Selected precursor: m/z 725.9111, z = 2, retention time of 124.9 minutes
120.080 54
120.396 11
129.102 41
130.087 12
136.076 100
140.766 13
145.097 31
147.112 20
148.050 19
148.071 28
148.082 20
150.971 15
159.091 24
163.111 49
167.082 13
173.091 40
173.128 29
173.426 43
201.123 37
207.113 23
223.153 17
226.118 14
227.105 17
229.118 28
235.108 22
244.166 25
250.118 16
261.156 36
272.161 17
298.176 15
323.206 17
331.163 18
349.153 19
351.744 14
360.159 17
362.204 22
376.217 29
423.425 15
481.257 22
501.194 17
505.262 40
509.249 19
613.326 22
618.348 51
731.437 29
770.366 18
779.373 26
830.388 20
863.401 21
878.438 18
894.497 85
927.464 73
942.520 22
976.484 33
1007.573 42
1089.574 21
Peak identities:
129.102,y1-H2O+
130.087,y1-NH3+
136.076,imm Y
145.097,a2+
147.112,y1+
173.091,b2+
272.161,int TGL
331.163,b4+
376.217,y3+
505.262,y4+
618.348,y5+
731.437,y6+
894.497,y7+
1007.573,y8+
ID: TATGLLYIIETQK [99%]
Modified residues: none
Calculated monoisotopic mass: 1449.8079 Da
Precursor error: -0.2 ppm
Share of listed intensity explained: 36%
Bonds covered: 9 of 12
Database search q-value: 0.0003
Measured neutral mass: 1449.808 Da
Order not fixed by the main ion series: T1-A2, T3-G4, T11-Q12

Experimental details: The sample was prepared from Homo sapiens. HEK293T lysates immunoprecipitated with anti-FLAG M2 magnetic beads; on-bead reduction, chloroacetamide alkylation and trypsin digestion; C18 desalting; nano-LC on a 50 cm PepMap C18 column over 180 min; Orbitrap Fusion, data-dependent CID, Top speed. Sample details: strain: HEK293T; material: cells; genotype: 3x-FLAG-viperin overexpression; treatment: anti-FLAG pull-down; extract: anti-FLAG immunoprecipitation. Digestion enzyme: trypsin. The instrument was Orbitrap Fusion, and the fragmentation method was HCD.